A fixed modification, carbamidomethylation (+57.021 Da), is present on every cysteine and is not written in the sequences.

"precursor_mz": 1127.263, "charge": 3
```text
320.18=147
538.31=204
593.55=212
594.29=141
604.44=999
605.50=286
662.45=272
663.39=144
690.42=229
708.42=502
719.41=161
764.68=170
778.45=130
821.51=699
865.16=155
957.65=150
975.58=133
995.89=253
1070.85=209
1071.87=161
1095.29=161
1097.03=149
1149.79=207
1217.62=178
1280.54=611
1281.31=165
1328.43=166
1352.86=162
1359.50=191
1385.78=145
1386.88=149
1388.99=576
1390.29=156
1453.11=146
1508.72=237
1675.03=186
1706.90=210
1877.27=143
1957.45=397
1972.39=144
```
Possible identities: {"AVGHLDDLPGTLSDLSDLHAHKLRVDPVNFK": 0.90}
Molecular formula: C150H239N43O46; Intensity explained: 52%; Bonds covered: 9 of 30; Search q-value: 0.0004; Precursor neutral mass: 3378.767 Da; Residues the ladder does not order: A1-V2, G3-H4, L5-D7, P9-G10, T11-D17, L18-A20, H21-V25, P27-K31
Peaks accounted for:
- y5, 604.44
- y5+i, 605.50
- b7-18, 690.42
- b7, 708.42
- y6, 719.41
- b8, 821.51
- b10-18 or y8-17, 957.65
- b10, 975.58
- y29^3, 1070.85
- y23^2, 1280.54
- y11, 1352.86
- b26^2, 1388.99
- y27^2, 1508.72
- b17, 1706.90

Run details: The sample was sourced from Ovis aries. Digestion enzyme: trypsin. MS/MS acquired on LTQ Orbitrap Velos. Fragment m/z values are accurate only to about 0.5.